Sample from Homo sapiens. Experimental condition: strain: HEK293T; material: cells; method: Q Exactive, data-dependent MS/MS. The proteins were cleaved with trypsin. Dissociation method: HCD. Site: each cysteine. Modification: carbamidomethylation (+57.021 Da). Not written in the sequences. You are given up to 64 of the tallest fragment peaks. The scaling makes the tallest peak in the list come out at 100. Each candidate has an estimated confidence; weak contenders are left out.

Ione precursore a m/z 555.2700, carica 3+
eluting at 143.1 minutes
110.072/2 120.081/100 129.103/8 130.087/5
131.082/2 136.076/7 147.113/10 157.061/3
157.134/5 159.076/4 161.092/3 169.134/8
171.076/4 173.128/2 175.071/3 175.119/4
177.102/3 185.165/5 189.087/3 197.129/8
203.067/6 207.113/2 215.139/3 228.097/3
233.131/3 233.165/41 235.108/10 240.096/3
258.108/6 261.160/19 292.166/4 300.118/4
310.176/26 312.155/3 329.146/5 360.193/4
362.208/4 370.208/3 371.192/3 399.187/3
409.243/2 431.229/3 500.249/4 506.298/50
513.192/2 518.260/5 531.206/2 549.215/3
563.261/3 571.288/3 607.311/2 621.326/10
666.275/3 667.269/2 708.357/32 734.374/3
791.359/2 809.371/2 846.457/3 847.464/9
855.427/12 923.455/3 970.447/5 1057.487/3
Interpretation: FITSSASDFSDPVYK
ID confidence: 99%
Alternative assignments: none
Calculated monoisotopic mass: 1662.7777 Da
Source protein: 3'-5' exoribonuclease 1 (ERI1, Q8IV48)
Location: 53-67
Protein's organism: Homo sapiens
Order taken from the database: F1-I2, S4-A6
Peak labels: 120.08 -> immonium F, 129.10 -> y1-H2O, 130.09 -> y1-NH3, 131.08 -> SA-CO internal, 136.08 -> immonium Y, 147.11 -> y1, 157.06 -> SS-H2O internal, 159.08 -> SA internal, 161.09 -> TS-CO internal, 169.13 -> PV-CO internal, 171.08 -> TS-H2O internal, 175.07 -> SS internal, 189.09 -> TS internal, 197.13 -> PV internal, 203.07 -> SD internal, 207.11 -> FS-CO internal, 215.14 -> IT internal, 233.17 -> a2, 235.11 -> FS internal, 261.16 -> b2, 292.17 -> y2-H2O, 300.12 -> SDP internal, 310.18 -> y2, 312.16 -> DPV internal, 360.19 -> PVY internal, 362.21 -> b3, 399.19 -> SDPV internal, 409.24 -> y3, 431.23 -> b4-H2O, 506.30 -> y4, 518.26 -> b5-H2O, 607.31 -> b6, 621.33 -> y5, 708.36 -> y6, 791.36 -> b8-H2O, 809.37 -> b8, 855.43 -> y7, 970.45 -> y8, 1057.49 -> y9